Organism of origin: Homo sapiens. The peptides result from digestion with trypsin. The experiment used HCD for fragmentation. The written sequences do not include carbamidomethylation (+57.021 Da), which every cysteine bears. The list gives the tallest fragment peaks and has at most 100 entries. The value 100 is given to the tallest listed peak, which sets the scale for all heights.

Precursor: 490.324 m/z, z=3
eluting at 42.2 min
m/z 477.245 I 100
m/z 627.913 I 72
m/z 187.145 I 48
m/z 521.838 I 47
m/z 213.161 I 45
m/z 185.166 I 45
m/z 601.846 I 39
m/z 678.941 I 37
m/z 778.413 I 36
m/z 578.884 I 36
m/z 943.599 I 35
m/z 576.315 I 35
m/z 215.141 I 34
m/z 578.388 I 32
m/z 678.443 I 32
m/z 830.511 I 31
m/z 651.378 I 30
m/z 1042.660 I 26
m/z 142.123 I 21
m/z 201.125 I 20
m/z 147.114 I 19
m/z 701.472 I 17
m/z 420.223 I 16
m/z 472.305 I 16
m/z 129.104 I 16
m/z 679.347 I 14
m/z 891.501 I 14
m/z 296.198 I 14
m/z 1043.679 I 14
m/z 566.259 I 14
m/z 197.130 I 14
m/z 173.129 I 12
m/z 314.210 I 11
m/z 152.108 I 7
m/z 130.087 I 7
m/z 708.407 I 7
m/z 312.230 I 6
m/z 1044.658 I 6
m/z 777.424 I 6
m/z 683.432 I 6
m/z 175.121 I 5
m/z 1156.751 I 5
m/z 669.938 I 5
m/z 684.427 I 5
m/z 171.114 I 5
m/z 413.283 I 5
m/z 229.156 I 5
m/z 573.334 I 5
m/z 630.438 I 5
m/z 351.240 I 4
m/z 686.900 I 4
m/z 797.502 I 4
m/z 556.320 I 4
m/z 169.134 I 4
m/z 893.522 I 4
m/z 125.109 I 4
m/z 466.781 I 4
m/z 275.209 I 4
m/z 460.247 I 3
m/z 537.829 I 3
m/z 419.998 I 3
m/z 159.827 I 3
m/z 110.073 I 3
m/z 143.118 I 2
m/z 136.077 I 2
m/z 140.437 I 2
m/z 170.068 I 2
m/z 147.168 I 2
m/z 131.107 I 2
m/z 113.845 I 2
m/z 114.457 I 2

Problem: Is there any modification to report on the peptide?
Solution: No modification to report.

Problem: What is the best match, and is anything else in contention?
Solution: LTVIVLEAKNLKK
Certainty: 0.98

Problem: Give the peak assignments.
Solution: 129.10 y1-H2O | 130.09 y1-NH3 | 147.11 y1 | 173.13 int TV-CO | 185.17 int VI-CO | 187.15 a2 | 197.13 b2-H2O | 201.13 int TV | 213.16 int VI | 215.14 b2 | 275.21 y2 | 296.20 b3-H2O | 312.23 int VIV | 314.21 b3 | 351.24 y6^2 | 472.31 y8^2 | 521.84 y9^2 | 578.39 y10^2 | 627.91 y11^2 | 630.44 y5 | 678.44 y12^2 | 678.94 y12^2 M+1 | 701.47 y6 | 830.51 y7 | 943.60 y8 | 1042.66 y9

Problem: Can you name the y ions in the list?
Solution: y1, y2, y5, y6, y7, y8, y9, y10, y11 and y12.

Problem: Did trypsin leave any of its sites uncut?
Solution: 2, namely after K9 and K12.

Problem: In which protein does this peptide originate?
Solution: Synaptotagmin-5 (SYT5, O00445), residues 256 to 268.